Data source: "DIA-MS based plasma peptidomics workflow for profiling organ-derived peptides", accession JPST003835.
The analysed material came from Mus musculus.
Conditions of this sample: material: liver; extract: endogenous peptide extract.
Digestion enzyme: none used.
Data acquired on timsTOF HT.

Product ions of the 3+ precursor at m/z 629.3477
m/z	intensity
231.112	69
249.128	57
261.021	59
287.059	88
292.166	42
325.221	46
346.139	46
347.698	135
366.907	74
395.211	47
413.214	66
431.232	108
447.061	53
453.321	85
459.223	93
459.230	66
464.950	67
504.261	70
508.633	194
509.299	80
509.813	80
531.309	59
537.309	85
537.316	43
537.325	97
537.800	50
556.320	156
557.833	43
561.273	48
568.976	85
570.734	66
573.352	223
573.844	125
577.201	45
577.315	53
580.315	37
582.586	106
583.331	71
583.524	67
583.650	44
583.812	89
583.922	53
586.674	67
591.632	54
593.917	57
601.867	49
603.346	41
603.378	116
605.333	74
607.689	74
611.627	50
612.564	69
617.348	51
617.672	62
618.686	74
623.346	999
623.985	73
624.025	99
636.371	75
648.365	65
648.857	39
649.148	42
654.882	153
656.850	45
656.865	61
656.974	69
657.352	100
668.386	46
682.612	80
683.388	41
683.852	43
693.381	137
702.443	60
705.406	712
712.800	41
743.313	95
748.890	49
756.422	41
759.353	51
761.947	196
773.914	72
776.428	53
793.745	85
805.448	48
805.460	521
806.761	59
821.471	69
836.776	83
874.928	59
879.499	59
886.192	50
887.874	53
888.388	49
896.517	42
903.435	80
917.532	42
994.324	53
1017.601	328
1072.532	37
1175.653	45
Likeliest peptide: EFSITYKPVKHGRPGIG, firm
Mass error: +0.1 ppm; Share of listed intensity explained: 44%; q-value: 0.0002; Protein: Small ribosomal subunit protein uS19 (Rps15, P62843); Neutral mass: 1885.021 Da
Explained peaks:
249.128: a2
292.166: int. YK
346.139: b3-H2O
453.321: int. KPVK
459.223: b4-H2O
509.299: y10++
537.309: y15+++
556.320: y6
573.352: y11++
623.346: prec-H2O+++
654.882: y12++
656.850: b11-H2O++
657.352: b11-NH3++
693.381: y7
705.406: y13++
761.947: y14++
805.460: y15++
821.471: y8
1017.601: y10
1175.653: b10-H2O